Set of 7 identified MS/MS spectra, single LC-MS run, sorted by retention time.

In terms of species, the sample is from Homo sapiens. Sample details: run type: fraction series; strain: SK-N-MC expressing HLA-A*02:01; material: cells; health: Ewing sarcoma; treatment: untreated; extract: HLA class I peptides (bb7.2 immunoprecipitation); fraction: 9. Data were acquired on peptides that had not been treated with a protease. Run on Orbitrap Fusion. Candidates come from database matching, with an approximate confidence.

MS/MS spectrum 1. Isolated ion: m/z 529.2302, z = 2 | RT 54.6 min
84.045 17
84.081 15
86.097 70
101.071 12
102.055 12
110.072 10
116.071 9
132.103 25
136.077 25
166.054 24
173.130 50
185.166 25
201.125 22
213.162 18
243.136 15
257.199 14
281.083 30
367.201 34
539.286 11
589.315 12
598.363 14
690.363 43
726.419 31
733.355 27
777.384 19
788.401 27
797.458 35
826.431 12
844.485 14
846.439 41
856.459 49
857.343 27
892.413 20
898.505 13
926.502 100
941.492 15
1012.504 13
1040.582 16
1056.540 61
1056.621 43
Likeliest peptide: SLYGDQIDM(+15.99)
Confidence in the match: 90%
Modified residues: oxidation on M9 | Elemental formula: C44H68N10O18S | Precursor error: +2.3 ppm | Backbone bonds with an ion: 3 of 8 | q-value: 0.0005 | Taxon: Homo sapiens
Assignments: 166.05: y1 +M(+15.99); 281.08: y2 +D; 857.34: y7; 201.13: b2 +SL; 777.38: b7; 892.41: b8 +D; 102.06: y1-CH4SO; 173.13: a2; 84.05: imm(Q-NH3); 86.10: imm(L/I); 101.07: imm(Q); 136.08: imm(Y)

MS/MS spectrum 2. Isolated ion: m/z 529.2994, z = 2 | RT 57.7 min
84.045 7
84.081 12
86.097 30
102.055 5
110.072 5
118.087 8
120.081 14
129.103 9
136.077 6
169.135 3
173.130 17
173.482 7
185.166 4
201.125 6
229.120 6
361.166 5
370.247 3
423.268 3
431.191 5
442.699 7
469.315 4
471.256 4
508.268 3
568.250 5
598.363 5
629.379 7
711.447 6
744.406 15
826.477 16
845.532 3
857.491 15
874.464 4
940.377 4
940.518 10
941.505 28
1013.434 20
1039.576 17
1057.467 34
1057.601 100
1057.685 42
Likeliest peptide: KLQVELDNV
Confidence in the match: 99%
Modified residues: none | Elemental formula: C46H80N12O16 | Precursor error: +2.6 ppm | Backbone bonds with an ion: 6 of 8 | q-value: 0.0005 | Taxon: Homo sapiens
Assignments: 118.09: y1 +V; 370.25: b3 +KLQ; 469.32: b4 +V; 598.36: b5 +E; 711.45: b6 +L; 826.48: b7 +D; 940.52: b8 +N; 1057.60: prec; 84.05: imm(E-H2O); 84.08: imm(K-NH3); 86.10: imm(L/I); 102.06: imm(E)

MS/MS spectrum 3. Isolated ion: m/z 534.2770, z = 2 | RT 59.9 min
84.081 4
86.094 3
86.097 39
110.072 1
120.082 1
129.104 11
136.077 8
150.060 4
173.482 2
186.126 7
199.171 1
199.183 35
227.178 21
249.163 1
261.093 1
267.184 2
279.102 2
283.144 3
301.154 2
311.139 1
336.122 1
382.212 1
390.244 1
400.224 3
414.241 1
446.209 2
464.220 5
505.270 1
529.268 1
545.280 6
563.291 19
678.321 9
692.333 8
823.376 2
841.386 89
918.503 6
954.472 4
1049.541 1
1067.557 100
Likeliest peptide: LIYDGKVEM
Confidence in the match: 99%
Modified residues: none | Elemental formula: C48H78N10O15S | Precursor error: +2.4 ppm | Backbone bonds with an ion: 6 of 8 | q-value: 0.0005 | Taxon: Homo sapiens
Assignments: 150.06: y1 +M; 279.10: y2 +E; 563.29: y5 +GKV; 678.32: y6 +D; 841.39: y7 +Y; 954.47: y8 +I; 227.18: b2 +LI; 390.24: b3 +Y; 505.27: b4 +D; 918.50: b8; 261.09: y2-H2O; 545.28: y5-H2O; 823.38: y7-H2O; 199.18: a2; 1067.56: prec; 186.13: internal GK; 301.15: internal DGK; 336.12: internal YDG; 400.22: internal DGKV; 414.24: internal GKVE; 464.22: internal YDGK; 84.08: imm(K-NH3); 86.10: imm(L/I); 136.08: imm(Y)

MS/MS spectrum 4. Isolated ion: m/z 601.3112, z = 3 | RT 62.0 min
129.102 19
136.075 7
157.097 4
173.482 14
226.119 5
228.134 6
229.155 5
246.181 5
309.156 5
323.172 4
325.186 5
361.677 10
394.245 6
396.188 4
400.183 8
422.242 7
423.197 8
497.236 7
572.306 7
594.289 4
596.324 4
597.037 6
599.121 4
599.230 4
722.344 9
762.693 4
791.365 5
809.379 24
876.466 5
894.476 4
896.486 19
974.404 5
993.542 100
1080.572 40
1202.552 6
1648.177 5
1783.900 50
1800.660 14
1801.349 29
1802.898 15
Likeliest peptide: VQDGPPQSPPNIYYKV
Confidence in the match: 99%
Modified residues: none | Elemental formula: C83H124N20O25 | Precursor error: +3.9 ppm | Backbone bonds with an ion: 9 of 15 | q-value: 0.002 | Taxon: Homo sapiens
Assignments: 246.18: y2 +KV; 572.31: y4 +YY; 896.49: y7 +PNI; 993.54: y8 +P; 1080.57: y9 +S; 228.13: b2 +VQ; 400.18: b4 +DG; 497.24: b5 +P; 594.29: b6 +P; 722.34: b7 +Q; 809.38: b8 +S; 229.16: y2-NH3; 791.37: b8-H2O; 226.12: internal PQ; 309.16: internal PPN; 323.17: internal PPQ; 325.19: internal PNI; 396.19: internal SPPN; 422.24: internal PPNI; 136.08: imm(Y)

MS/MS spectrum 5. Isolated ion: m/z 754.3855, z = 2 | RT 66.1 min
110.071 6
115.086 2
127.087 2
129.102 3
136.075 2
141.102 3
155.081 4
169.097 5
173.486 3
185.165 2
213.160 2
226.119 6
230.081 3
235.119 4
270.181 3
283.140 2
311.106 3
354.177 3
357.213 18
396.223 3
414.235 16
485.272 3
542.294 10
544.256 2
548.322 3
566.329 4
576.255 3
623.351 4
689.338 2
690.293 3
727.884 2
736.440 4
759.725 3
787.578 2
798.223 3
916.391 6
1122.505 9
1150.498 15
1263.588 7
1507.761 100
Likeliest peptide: YM(+15.99)IHEPEPHILL
Confidence in the match: 90%
Modified residues: oxidation on M2 | Elemental formula: C70H106N16O19S | Precursor error: +1.6 ppm | Backbone bonds with an ion: 5 of 11 | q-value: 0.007
Assignments: 311.11: b2 +YM(+15.99); 690.29: b5 +IHE; 916.39: b7 +PE; 1150.50: b9 +PH; 1263.59: b10 +I; 1122.51: a9; 1507.76: prec; 110.07: imm(H); 136.08: imm(Y)

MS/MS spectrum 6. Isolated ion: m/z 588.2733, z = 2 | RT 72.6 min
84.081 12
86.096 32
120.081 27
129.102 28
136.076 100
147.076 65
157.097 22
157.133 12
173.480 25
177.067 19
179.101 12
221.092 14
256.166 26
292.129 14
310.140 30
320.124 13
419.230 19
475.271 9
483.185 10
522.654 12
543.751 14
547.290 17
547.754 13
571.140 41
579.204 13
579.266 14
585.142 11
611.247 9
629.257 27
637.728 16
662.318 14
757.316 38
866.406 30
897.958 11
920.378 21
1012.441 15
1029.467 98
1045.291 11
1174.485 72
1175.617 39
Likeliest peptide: GVVYQDGFYGA
Confidence in the match: 99%
Modified residues: none | Elemental formula: C55H74N12O17 | Precursor error: +2.2 ppm | Backbone bonds with an ion: 7 of 10 | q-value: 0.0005
Assignments: 147.08: y2 +GA; 310.14: y3 +Y; 629.26: y6 +DGF; 757.32: y7 +Q; 920.38: y8 +Y; 157.10: b2 +GV; 256.17: b3 +V; 419.23: b4 +Y; 547.29: b5 +Q; 662.32: b6 +D; 866.41: b8 +GF; 1029.47: b9 +Y; 292.13: y3-H2O; 611.25: y6-H2O; 1012.44: b9-NH3; 129.10: a2; 579.27: prec-H2O²⁺; 221.09: internal YG; 320.12: internal DGF; 483.19: internal DGFY; 120.08: imm(F); 136.08: imm(Y)

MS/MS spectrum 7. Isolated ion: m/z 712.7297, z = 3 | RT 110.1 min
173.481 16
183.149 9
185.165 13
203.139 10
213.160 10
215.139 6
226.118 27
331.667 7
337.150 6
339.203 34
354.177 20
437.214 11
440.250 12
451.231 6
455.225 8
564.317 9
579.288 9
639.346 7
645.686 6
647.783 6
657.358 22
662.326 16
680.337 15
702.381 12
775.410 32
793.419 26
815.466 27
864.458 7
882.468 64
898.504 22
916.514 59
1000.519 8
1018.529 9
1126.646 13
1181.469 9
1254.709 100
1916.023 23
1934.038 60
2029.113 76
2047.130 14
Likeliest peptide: VLFDGGLLTPLQPQPQQTLA
Confidence in the match: 90%
Modified residues: none | Elemental formula: C98H158N24O29 | Precursor error: +2.2 ppm | Backbone bonds with an ion: 9 of 19 | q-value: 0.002 | Taxon: Homo sapiens
Assignments: 203.14: y2 +LA; 657.36: y6; 882.47: y8 +PQ; 213.16: b2 +VL; 702.38: b7; 815.47: b8 +L; 916.51: b9 +T; 1126.65: b11 +PL; 1254.71: b12 +Q; 1934.04: b18; 2047.13: b19 +L; 639.35: y6-H2O; 864.46: y8-H2O; 898.50: b9-H2O; 1916.02: b18-H2O; 2029.11: b19-H2O; 185.17: a2; 215.14: internal LT; 226.12: internal QP; 339.20: internal PLQ; 354.18: internal QPQ; 440.25: internal TPLQ; 451.23: internal QPQP; 455.23: internal PQQT; 564.32: internal PLQPQ; 579.29: internal PQPQQ; 680.34: internal PQPQQT